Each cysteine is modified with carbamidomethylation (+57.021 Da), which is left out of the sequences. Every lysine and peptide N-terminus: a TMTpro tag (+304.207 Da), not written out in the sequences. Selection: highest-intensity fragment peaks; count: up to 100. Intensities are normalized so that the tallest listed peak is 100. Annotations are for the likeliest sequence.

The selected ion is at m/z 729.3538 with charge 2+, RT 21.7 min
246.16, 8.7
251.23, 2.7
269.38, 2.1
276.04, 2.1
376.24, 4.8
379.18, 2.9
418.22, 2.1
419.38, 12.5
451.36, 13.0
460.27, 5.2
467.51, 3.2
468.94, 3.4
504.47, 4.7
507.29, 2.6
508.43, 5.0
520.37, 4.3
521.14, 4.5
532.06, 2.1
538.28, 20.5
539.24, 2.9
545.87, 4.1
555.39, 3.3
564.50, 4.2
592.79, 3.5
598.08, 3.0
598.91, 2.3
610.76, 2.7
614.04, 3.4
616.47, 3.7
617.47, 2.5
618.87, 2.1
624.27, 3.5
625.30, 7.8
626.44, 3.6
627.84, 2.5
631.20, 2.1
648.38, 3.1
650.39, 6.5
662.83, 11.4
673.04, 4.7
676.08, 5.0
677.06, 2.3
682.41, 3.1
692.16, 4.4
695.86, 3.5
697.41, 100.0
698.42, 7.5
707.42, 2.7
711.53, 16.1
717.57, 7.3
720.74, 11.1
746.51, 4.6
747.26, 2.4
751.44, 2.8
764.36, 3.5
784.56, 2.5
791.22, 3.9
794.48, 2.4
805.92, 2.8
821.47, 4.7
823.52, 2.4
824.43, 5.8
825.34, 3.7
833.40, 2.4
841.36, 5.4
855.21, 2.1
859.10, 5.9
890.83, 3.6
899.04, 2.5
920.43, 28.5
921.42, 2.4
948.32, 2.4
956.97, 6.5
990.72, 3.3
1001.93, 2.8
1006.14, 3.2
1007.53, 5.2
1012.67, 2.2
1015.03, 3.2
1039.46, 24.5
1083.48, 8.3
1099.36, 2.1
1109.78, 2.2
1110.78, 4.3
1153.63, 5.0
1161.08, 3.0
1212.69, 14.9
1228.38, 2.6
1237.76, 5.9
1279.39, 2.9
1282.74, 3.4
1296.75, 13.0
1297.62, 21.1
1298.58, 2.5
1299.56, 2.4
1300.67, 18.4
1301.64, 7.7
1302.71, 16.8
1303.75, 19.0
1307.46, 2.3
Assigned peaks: 920.43: b6, 1039.46: y9, 538.28: y4, 1212.69: b8, 419.38: b1 or y7-H2O++, 246.16: y2, 1083.48: b7, 539.24: y4 isotope, 921.42: b6 isotope
Sequences that fit: {"NPSMADYEAR": 0.95}
Chemical formula: C55[13C]7H97N15[15N]2O21S
Matched intensity: 19%
Bonds covered: 4 of 9
Source protein: E3 ubiquitin-protein ligase XIAP (XIAP, P98170)
Position in protein: 259-268
Species: Homo sapiens
Neutral mass: 1456.693 Da
Stretches of unproven order: P2-D6, A9-R10

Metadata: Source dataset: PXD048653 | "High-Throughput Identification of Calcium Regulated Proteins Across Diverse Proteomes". The sample material stems from Homo sapiens. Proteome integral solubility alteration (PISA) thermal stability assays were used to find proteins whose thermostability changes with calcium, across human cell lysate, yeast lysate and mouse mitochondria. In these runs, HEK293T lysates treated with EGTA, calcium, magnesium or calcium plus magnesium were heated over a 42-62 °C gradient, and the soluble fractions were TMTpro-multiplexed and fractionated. Sample details: strain: HEK293T; material: cell lysate, soluble fraction after heating; treatment: thermal gradient 42-62 °C (PISA); fraction: 3. Proteins were subjected to digestion with trypsin. The peptide ions were fragmented by CID; the mass spectrometer was Orbitrap Eclipse. The fragment scans are low resolution (about ±0.5 m/z).